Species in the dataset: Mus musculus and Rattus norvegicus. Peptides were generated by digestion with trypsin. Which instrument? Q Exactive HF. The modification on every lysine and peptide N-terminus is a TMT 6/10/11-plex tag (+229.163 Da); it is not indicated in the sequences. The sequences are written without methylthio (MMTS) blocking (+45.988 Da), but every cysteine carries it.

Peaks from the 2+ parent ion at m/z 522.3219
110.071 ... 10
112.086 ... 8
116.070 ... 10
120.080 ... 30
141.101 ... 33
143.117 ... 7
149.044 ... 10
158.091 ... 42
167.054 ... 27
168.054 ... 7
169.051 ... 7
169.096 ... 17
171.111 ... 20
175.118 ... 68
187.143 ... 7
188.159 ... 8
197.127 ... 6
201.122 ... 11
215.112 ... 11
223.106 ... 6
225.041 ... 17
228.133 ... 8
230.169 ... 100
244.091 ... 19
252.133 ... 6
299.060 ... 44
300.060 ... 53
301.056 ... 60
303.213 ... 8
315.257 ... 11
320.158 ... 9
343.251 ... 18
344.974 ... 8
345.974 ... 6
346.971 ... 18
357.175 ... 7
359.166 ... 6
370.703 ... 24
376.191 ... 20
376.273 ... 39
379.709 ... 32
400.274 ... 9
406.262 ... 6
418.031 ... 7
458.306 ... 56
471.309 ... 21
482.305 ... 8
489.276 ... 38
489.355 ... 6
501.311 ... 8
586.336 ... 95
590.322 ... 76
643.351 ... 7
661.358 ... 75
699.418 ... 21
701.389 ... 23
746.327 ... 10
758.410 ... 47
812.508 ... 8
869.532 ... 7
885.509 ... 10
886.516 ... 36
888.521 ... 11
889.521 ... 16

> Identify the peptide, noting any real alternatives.
LGADLLGR
Confidence: 0.90
Next best: LGADILGR (0.10)

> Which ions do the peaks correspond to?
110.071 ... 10 [unassigned]
112.086 ... 8 [Imm-R-NH3]
116.070 ... 10 [unassigned]
120.080 ... 30 [unassigned]
141.101 ... 33 [unassigned]
143.117 ... 7 [unassigned]
149.044 ... 10 [unassigned]
158.091 ... 42 [y1-NH3]
167.054 ... 27 [unassigned]
168.054 ... 7 [unassigned]
169.051 ... 7 [unassigned]
169.096 ... 17 [unassigned]
171.111 ... 20 [unassigned]
175.118 ... 68 [y1]
187.143 ... 7 [unassigned]
188.159 ... 8 [unassigned]
197.127 ... 6 [unassigned]
201.122 ... 11 [unassigned]
215.112 ... 11 [y2-NH3]
223.106 ... 6 [unassigned]
225.041 ... 17 [unassigned]
228.133 ... 8 [unassigned]
230.169 ... 100 [intact tag]
244.091 ... 19 [internal-GAD]
252.133 ... 6 [unassigned]
299.060 ... 44 [unassigned]
300.060 ... 53 [unassigned]
301.056 ... 60 [unassigned]
303.213 ... 8 [unassigned]
315.257 ... 11 [a1]
320.158 ... 9 [unassigned]
343.251 ... 18 [b1]
344.974 ... 8 [unassigned]
345.974 ... 6 [unassigned]
346.971 ... 18 [unassigned]
357.175 ... 7 [internal-GADL]
359.166 ... 6 [unassigned]
370.703 ... 24 [unassigned]
376.191 ... 20 [unassigned]
376.273 ... 39 [unassigned]
379.709 ... 32 [unassigned]
400.274 ... 9 [b2]
406.262 ... 6 [unassigned]
418.031 ... 7 [unassigned]
458.306 ... 56 [y4]
471.309 ... 21 [b3]
482.305 ... 8 [unassigned]
489.276 ... 38 [unassigned]
489.355 ... 6 [unassigned]
501.311 ... 8 [unassigned]
586.336 ... 95 [b4]
590.322 ... 76 [unassigned]
643.351 ... 7 [unassigned]
661.358 ... 75 [unassigned]
699.418 ... 21 [b5]
701.389 ... 23 [y7]
746.327 ... 10 [unassigned]
758.410 ... 47 [unassigned]
812.508 ... 8 [b6]
869.532 ... 7 [b7]
885.509 ... 10 [unassigned]
886.516 ... 36 [unassigned]
888.521 ... 11 [unassigned]
889.521 ... 16 [unassigned]

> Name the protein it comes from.
Adhesion G protein-coupled receptor L2 (Adgrl2, O88923, Rattus norvegicus), residues 740 to 747 (not unique: other genes encoding it, 2).

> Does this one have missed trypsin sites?
The peptide contains none.

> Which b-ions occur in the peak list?
b1, b2, b3, b4, b5, b6 and b7.

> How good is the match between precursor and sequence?
Calculation gives m/z 522.3242, hence an error of -4.3 ppm.